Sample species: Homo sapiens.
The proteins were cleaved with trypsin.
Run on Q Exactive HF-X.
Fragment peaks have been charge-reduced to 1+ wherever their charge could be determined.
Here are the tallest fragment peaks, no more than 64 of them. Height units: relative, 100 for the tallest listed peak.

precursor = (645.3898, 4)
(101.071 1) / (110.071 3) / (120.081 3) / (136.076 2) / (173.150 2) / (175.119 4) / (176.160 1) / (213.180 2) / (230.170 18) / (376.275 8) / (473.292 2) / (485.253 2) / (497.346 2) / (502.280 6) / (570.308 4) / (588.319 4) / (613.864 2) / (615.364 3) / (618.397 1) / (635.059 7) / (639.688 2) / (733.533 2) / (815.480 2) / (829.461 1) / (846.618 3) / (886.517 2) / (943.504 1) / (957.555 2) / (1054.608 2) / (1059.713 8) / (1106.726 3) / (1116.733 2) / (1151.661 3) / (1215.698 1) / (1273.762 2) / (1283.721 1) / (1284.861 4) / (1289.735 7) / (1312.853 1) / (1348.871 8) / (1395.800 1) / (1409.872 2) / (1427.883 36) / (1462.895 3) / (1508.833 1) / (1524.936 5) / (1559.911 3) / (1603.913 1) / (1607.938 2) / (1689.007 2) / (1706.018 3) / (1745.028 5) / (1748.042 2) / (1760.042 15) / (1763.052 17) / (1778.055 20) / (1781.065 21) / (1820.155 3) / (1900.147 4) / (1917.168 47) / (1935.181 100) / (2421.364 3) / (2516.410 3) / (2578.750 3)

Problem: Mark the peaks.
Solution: 175.119 = y1 +R, 502.280 = y4 +PMV, 615.364 = y5 +L, 815.480 = y7 +TV, 886.517 = y8 +A, 957.555 = y9 +A, 1054.608 = y10 +P, 1151.661 = y11 +P, 1059.713 = b3 +(tmt)-K(tmt)K(tmt)D, 1116.733 = b4 +G, 1312.853 = b6 +PV, 1427.883 = b7 +D, 1524.936 = b8 +P, 485.253 = y4-17, 1409.872 = b7-18, 1284.861 = a6, 230.170 = intact tag

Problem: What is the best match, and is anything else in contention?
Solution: (tmt)-K(tmt)K(tmt)DGPVDPPAATVLPMVR (prob. 0.99)

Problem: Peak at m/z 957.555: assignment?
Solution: The m/z 957.555 peak is y9, meaning the last 9 residues (AATVLPMVR), charge 1+.

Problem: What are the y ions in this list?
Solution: y1, y4, y5, y7, y8, y9, y10 and y11.

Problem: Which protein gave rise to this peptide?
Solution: Beta/gamma crystallin domain-containing protein 2 (CRYBG2, Q8N1P7), residues 392 to 409.

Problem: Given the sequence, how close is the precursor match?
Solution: The m/z calculates to 645.3894, so the error is +0.6 ppm.